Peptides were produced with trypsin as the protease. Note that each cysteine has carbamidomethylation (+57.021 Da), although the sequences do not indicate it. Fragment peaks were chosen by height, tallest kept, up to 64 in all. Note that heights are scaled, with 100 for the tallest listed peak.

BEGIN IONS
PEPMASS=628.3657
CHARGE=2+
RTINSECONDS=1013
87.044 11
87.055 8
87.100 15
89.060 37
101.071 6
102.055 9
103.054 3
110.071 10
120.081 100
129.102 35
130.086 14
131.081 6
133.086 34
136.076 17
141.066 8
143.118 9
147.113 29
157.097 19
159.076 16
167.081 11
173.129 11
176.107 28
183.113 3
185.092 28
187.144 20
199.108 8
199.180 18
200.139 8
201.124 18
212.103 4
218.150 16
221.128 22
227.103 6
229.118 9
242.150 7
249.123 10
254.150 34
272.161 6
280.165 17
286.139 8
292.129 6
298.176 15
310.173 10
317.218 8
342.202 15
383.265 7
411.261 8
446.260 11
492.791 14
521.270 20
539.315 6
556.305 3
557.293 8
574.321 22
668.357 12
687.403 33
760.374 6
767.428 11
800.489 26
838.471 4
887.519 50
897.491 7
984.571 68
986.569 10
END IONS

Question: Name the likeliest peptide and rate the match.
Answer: ASLPSLLQEVAK
Estimated probability: 99%
Not ruled out: none in contention

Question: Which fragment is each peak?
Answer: [(147.113, "y1+"), (218.150, "y2+"), (317.218, "y3+"), (446.260, "y4+"), (574.321, "y5+"), (687.403, "y6+"), (800.489, "y7+"), (887.519, "y8+"), (984.571, "y9+"), (492.791, "y9++"), (159.076, "b2+"), (272.161, "b3+"), (129.102, "y1-H2O+"), (130.086, "y1-NH3+"), (200.139, "y2-H2O+"), (201.124, "y2-NH3+"), (556.305, "y5-H2O+"), (557.293, "y5-NH3+"), (141.066, "b2-H2O+"), (254.150, "b3-H2O+"), (131.081, "a2+"), (280.165, "SLP-H2O internal"), (298.176, "SLP internal"), (411.261, "LPSL internal"), (539.315, "PSLLQ internal"), (668.357, "PSLLQE internal"), (101.071, "imm(Q)"), (102.055, "imm(E)")]

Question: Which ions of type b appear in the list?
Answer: b2 and b3.

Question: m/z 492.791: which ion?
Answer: The m/z 492.791 peak is y9++, meaning the last 9 residues (PSLLQEVAK), charge 2+.

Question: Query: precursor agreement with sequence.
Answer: A theoretical m/z of 628.3665 puts the error at -1.2 ppm.